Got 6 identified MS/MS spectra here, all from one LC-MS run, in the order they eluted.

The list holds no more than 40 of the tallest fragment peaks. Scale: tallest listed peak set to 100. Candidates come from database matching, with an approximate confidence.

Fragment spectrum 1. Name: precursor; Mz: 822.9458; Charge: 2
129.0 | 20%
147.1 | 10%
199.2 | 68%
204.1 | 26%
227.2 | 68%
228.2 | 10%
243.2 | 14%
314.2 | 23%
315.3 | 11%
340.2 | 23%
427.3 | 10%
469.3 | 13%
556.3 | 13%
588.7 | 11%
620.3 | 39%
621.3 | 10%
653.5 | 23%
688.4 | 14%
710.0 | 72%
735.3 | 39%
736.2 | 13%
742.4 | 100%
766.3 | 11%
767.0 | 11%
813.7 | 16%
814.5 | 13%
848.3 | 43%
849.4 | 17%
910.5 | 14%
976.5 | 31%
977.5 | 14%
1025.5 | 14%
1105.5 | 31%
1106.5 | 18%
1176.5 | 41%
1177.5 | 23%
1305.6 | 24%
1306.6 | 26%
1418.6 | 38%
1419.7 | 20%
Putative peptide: IILEAEKIDGGSSQGK (0.99)
Peak assignments:
ion	m/z
y14^2	710.0
a2	199.2
b2	227.2
y9	848.3
y12	1176.5
y7	620.3
y8	735.3
y14	1418.6
y10	976.5
y11	1105.5
y2	204.1
y13	1305.6
y12 isotope	1177.5
y3-H2O	314.2
y13^2	653.5
b3	340.2
y1-H2O	129.0
y14 isotope	1419.7
y11 isotope	1106.5
y9 isotope	849.4
parent-H2O^2	813.7
y10 isotope	977.5
b9	1025.5
b8	910.5
b4	469.3
y8 isotope	736.2
y12^2	588.7
y15^2	766.3
y7 isotope	621.3
y1	147.1

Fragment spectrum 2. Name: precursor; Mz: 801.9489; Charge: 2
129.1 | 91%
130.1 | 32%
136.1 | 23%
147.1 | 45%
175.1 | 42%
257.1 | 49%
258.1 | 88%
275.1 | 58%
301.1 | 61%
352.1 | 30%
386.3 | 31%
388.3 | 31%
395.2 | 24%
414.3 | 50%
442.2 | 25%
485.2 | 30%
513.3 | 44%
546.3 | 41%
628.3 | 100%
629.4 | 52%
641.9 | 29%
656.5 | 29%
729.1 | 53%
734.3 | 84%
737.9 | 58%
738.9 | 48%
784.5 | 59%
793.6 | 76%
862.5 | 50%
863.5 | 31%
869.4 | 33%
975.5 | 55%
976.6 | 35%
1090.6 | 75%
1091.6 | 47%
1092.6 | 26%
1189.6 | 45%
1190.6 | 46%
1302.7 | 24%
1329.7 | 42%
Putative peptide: KGDIVDIKGMGTIQK (0.99)
Peak assignments:
ion	m/z
b6	628.3
y1-H2O	129.1
y7	734.3
y10	1090.6
b3	301.1
y2	275.1
y14^2	737.9
y9	975.5
b14^2 or y14-H2O^2	729.1
b6 isotope	629.4
y8	862.5
b4	414.3
y2-H2O	257.1
y10 isotope	1091.6
y11	1189.6
y1	147.1
b5	513.3
y5	546.3
y9 isotope	976.6
b8	869.4
y3	388.3
a4	386.3
y8 isotope	863.5
a5	485.2
y12	1302.7

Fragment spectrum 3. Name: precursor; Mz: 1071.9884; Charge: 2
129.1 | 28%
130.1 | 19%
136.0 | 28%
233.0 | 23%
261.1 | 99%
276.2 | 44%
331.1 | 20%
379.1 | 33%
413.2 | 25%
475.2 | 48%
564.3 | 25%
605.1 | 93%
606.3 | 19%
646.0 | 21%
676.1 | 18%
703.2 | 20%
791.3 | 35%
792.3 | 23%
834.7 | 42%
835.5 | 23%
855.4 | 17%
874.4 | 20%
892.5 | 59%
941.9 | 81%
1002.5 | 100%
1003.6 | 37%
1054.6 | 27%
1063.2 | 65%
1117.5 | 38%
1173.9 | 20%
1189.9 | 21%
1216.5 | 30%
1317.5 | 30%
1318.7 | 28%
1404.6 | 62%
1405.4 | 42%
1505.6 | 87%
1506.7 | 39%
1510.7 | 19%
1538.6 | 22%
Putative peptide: MEVDYTSTVDQRLPECEK (0.99)
Peak assignments:
ion	m/z
y8	1002.5
b2	261.1
y5	605.1
y13	1505.6
y16^2	941.9
parent-H2O^2	1063.2
y12	1404.6
y15^2	892.5
b4	475.2
y2	276.2
y14^2	834.7
y12 isotope	1405.4
y13 isotope	1506.7
y9	1117.5
y8 isotope	1003.6
y3	379.1
y10	1216.5
y11	1317.5
Y immonium	136.0
y1-H2O	129.1
y11 isotope	1318.7
a2	233.0
b13	1538.6
y12^2	703.2
y7	874.4
y5 isotope	606.3
a13	1510.7

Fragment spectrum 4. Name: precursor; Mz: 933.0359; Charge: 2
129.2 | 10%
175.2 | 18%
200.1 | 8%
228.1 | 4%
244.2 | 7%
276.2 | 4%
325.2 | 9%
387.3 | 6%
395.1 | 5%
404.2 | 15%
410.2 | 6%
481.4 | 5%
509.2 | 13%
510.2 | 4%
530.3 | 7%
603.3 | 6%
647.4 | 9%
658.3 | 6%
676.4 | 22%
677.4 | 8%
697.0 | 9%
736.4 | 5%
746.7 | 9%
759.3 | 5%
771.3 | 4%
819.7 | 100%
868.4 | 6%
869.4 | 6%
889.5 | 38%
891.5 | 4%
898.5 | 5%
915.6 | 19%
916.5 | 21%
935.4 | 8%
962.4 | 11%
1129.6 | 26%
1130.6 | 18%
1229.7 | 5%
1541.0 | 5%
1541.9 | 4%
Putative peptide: NLPPSGAVPVSGIPPHVVK (0.90)
Peak assignments:
ion	m/z
y17^2	819.7
y11	1129.6
y6	676.4
y9-NH3	916.5
b10-NH3 or y9-H2O	915.6
y11 isotope	1130.6
b4-H2O	404.2
b5	509.2
y1-H2O	129.2
b3	325.2
a2	200.1
y6 isotope	677.4
y6-H2O	658.3
y16	1541.0
b8	736.4
a5	481.4
b5 isotope	510.2
y16 isotope	1541.9

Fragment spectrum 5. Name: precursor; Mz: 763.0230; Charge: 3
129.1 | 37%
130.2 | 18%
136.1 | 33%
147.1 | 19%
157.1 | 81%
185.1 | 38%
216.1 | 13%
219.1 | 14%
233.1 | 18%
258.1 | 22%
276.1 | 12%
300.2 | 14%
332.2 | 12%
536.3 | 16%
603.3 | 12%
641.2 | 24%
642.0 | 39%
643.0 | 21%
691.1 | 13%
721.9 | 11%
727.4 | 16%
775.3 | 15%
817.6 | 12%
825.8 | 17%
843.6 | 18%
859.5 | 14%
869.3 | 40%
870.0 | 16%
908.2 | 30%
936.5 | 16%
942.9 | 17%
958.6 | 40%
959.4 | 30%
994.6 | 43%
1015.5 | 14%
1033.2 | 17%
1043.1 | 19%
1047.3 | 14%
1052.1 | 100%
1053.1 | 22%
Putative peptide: ALDCFSQAASEVEREDFLEK (0.99)
Peak assignments:
ion	m/z
y18^2	1052.1
a2	157.1
y17^2 or b10	994.6
y15^2	869.3
b2	185.1
y1-H2O	129.1
y2-H2O	258.1
y1	147.1
y18-H2O^2	1043.1
y14^2	825.8
y16^2	942.9
y7	936.5
y4	536.3
b3	300.2
y11^2	691.1
y2	276.1

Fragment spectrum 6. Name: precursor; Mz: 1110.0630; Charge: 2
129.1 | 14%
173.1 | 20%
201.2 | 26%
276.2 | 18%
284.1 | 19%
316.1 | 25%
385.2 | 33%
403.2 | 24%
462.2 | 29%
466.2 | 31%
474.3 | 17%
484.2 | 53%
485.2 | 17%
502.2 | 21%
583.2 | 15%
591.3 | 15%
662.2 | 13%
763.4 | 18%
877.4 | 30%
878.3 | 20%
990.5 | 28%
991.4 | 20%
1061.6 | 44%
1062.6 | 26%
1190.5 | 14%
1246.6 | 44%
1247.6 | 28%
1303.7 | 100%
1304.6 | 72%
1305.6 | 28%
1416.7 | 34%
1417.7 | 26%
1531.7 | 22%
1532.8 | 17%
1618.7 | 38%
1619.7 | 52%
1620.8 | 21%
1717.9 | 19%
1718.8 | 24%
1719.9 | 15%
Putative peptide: TVDSVVSDLGGQALNTAESVTR (0.99)
Peak assignments:
ion	m/z
y13	1303.7
y13 isotope	1304.6
b5-H2O	484.2
y10	1061.6
y12	1246.6
y16	1618.7
y14	1416.7
b4-H2O	385.2
y8	877.4
y4	462.2
y12 isotope	1247.6
y9	990.5
y14 isotope	1417.7
b2	201.2
y10 isotope	1062.6
b3	316.1
b4	403.2
y17 isotope	1718.8
y15	1531.7
b5	502.2
y8 isotope	878.3
a2	173.1
y9 isotope	991.4
y17	1717.9
y7	763.4
y2	276.2
b5-H2O isotope	485.2
a5	474.3
y15 isotope	1532.8
b6-H2O	583.2
y5	591.3
y6	662.2

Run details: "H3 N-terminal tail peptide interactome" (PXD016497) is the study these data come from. The sample under study is from Xenopus laevis. Protein cleavage by trypsin. Which instrument and fragmentation? Orbitrap Fusion and HCD. Fragment tolerance: 0.5 m/z.